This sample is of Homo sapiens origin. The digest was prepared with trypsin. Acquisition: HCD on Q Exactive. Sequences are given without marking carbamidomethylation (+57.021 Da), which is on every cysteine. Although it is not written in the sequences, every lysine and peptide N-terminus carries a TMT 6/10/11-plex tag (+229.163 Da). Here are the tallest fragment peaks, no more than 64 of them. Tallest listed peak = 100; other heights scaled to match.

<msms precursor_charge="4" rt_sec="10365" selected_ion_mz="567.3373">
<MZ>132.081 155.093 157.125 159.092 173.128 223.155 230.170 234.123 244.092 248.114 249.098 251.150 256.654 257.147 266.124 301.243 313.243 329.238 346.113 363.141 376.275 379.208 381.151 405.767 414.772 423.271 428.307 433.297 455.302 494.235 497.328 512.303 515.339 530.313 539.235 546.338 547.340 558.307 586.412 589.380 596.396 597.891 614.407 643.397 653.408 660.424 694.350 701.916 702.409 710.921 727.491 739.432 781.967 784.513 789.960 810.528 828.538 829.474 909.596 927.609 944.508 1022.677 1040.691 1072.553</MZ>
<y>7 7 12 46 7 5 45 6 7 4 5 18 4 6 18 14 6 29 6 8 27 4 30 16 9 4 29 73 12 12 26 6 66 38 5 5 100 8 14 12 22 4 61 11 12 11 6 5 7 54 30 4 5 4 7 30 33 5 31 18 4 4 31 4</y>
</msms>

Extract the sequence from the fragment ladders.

For the precursor at m/z 567.3373 in charge state 4+, the neutral mass is 2265.320 Da.

y ions: C-terminus first, starting mass water plus a proton (19.018):
y1 376.275: +357.257 = K(+229.16)
y2 433.297: +57.022 = G
y3 547.340: +114.043 = N
y4 660.424: +113.084 = L/I
Last y ion to MH+: 1605.90 = an open gap

b series | from N-terminus | start H+ (1.007):
b1 329.238: +328.231 = V with the terminal +229.16
b2 428.307: +99.069 = V
b3 515.339: +87.032 = S
b4 614.407: +99.068 = V
b5 727.491: +113.084 = L/I
b6 828.538: +101.047 = T
b7 927.609: +99.071 = V
b8 1040.691: +113.082 = L/I

b 1040.691 plus y 660.424 differs from the neutral mass plus two protons by 566.22 = an open gap

Together the steps give VVSVLTVL<566.22>LNGK, with each open stretch written as its mass. Any L could be I.

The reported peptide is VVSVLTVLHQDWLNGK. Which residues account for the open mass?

566.22: HQDW, 566.224 by calculation
The whole peptide comes to 2265.325 Da, against 2265.320 measured.

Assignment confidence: 99%
Peak assignments:
m/z 376.275: y1
m/z 433.297: y2
m/z 547.340: y3
m/z 660.424: y4
m/z 329.238: b1
m/z 428.307: b2
m/z 515.339: b3
m/z 614.407: b4
m/z 727.491: b5
m/z 828.538: b6
m/z 927.609: b7
m/z 1040.691: b8
m/z 589.380: b9++
m/z 653.408: b10++
m/z 710.921: b11++
m/z 530.313: y3-NH3
m/z 643.397: y4-NH3
m/z 829.474: y5-NH3
m/z 944.508: y6-NH3
m/z 1072.553: y7-NH3
m/z 497.328: b3-H2O
m/z 596.396: b4-H2O
m/z 810.528: b6-H2O
m/z 909.596: b7-H2O
m/z 1022.677: b8-H2O
m/z 701.916: b11-H2O++
m/z 702.409: b11-NH3++
m/z 301.243: a1
m/z 586.412: a4
m/z 223.155: int. LH-CO
m/z 244.092: int. QD
m/z 251.150: int. LH
m/z 266.124: int. HQ
m/z 379.208: int. LHQ
m/z 381.151: int. HQD
m/z 494.235: int. LHQD
m/z 159.092: imm W
m/z 230.170: tag ion